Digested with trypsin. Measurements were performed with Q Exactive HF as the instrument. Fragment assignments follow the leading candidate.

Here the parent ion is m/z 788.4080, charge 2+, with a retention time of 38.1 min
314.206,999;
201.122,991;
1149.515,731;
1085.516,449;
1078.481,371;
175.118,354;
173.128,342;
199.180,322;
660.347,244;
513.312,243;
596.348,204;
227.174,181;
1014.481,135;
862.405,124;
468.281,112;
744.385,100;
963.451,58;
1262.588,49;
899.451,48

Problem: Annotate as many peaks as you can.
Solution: a2+ 173.128, y1+ 175.118, internal-LI-CO 199.180, b2+ 201.122, internal-LI 227.174, b3+ 314.206, y5+ 513.312, y6-CH4SO+ 596.348, y6+ 660.347, y8+ 862.405, y9-CH4SO+ 899.451, y9+ 963.451, y10-CH4SO+ 1014.481, y10+ 1078.481, y11-CH4SO+ 1085.516, y11+ 1149.515, y12+ 1262.588

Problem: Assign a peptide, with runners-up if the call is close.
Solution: TVLIAN[Deamidated]TSN[Deamidated]M[Oxidation]PVAAR - 99%

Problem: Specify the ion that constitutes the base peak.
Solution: That peak, m/z 314.206, is b3+: the first 3 residues (TVL), charge 1+.

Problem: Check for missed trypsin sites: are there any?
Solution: Count: 0.

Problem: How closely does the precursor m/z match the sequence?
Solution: Theoretical m/z = 788.4060, thus error = +2.6 ppm.